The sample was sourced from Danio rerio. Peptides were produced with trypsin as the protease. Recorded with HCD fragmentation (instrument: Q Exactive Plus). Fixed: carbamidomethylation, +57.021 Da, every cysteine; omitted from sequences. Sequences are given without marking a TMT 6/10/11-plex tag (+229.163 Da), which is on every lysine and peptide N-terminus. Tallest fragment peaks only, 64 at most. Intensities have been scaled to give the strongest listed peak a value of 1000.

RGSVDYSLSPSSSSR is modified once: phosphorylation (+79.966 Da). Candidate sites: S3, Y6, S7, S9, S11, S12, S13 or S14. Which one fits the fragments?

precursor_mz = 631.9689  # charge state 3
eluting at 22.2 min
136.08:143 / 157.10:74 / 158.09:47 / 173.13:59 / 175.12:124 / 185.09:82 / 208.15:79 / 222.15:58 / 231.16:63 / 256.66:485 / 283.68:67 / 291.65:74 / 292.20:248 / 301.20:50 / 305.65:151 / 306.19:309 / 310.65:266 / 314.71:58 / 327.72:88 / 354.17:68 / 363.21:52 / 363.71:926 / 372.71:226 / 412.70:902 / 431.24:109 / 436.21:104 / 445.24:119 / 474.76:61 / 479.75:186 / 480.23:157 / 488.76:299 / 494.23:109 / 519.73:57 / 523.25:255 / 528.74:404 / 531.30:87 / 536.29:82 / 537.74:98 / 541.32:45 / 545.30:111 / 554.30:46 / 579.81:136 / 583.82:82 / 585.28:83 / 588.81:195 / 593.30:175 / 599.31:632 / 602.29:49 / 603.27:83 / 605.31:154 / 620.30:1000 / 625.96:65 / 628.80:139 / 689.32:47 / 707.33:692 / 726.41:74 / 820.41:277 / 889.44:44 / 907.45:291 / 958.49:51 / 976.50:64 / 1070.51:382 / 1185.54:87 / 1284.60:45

Site assignment: S3 (RGS[Phospho]VDYSLSPSSSSR). b3++ at 305.65, b5++ at 412.70 and y10+ at 1070.51 can be explained by S3 but not by Y6. Looking at b5++ at 412.70, y9+ at 907.45 and y10+ at 1070.51, the match is with S3, not with S7. The ions b5++ at 412.70, y7+ at 707.33 and y10+ at 1070.51 fit S3 and not S9.

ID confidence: 99%
Fragment matches: 175.12 y1+, 436.21 y4+, 523.25 y5+, 620.30 y6+, 310.65 y6++, 707.33 y7+, 354.17 y7++, 820.41 y8+, 907.45 y9+, 1070.51 y10+, 1185.54 y11+, 1284.60 y12+, 222.15 b2++, 305.65 b3++, 412.70 b5++, 494.23 b6++, 537.74 b7++, 158.09 y1-NH3+, 602.29 y6-H2O+, 603.27 y6-NH3+, 689.32 y7-H2O+, 889.44 y9-H2O+, 256.66 b3-H3PO4++, 306.19 b4-H3PO4++, 726.41 b5-H3PO4+, 363.71 b5-H3PO4++, 445.24 b6-H3PO4++, 976.50 b7-H3PO4+, 488.76 b7-H3PO4++, 528.74 b7-H2O++, 545.30 b8-H3PO4++, 585.28 b8-H2O++, 588.81 b9-H3PO4++, 628.80 b9-H2O++, 599.31 p-H3PO4+++, 625.96 p-H2O+++, 157.10 int SP-CO, 185.09 int SP, 136.08 imm(Y)